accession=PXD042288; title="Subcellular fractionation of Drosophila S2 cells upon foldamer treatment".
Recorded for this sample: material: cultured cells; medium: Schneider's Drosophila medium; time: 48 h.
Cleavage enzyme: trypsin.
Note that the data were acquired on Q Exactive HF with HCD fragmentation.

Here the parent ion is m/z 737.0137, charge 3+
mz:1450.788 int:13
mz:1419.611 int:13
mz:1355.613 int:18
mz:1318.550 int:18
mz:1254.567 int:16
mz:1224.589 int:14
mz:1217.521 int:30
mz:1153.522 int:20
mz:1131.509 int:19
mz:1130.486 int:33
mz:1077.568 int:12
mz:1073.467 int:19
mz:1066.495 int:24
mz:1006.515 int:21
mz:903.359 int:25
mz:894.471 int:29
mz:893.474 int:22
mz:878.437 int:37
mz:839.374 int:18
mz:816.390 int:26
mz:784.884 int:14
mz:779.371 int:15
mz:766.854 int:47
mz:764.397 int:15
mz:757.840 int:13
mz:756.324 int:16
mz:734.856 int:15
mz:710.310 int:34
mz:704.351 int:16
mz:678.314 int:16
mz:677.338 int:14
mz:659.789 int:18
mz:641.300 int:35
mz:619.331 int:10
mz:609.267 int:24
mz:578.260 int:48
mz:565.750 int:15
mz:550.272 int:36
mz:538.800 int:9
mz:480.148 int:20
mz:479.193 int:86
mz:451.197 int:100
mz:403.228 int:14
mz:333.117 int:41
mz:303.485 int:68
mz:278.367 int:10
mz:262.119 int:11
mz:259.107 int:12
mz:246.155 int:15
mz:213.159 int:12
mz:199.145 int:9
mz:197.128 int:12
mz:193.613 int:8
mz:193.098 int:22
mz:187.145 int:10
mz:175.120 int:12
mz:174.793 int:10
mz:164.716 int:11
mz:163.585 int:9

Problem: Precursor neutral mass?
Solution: 2208.019 Da = 3 × (m/z − 1.00728).

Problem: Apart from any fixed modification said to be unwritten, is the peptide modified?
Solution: Yes, the peptide has cyclisation to pyroglutamate on the N-terminus and oxidation on M14.

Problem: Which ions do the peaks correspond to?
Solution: y_1 175.12 | VV internal 199.15 | VL internal 213.16 | y_2 246.16 | b_2 259.11 | a_4 451.20 | b_4 479.19 | y_10^2 565.75 | b_5 578.26 | y_11^2 609.27 | y_5 641.30 | y_12^2 659.79 | b_6 677.34 | y_13-64^2 678.31 | y_13^2 710.31 | y_14-64^2 734.86 | y_6 756.32 | y_14-18^2 757.84 | y_14^2 766.85 | y_15^2 816.39 | y_7 903.36 | y_10-64 1066.50 | y_9 1073.47 | y_10 1130.49 | y_11-64 1153.52 | y_11 1217.52 | y_12-64 1254.57 | y_12 1318.55 | y_13-64 1355.61 | y_13 1419.61

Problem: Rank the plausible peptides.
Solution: (pyro)-QFGYVVLTTSGGIM(ox)DHEEAR
Certainty: high, 99%
Also possible: -

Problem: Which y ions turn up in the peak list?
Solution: y1, y2, y5, y6, y7, y9, y10, y11, y12, y13, y14 and y15.

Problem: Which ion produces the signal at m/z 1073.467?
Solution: m/z: 1073.467 | Ion: y_9 | Description: the last 9 residues (GIMDHEEAR), charge 1+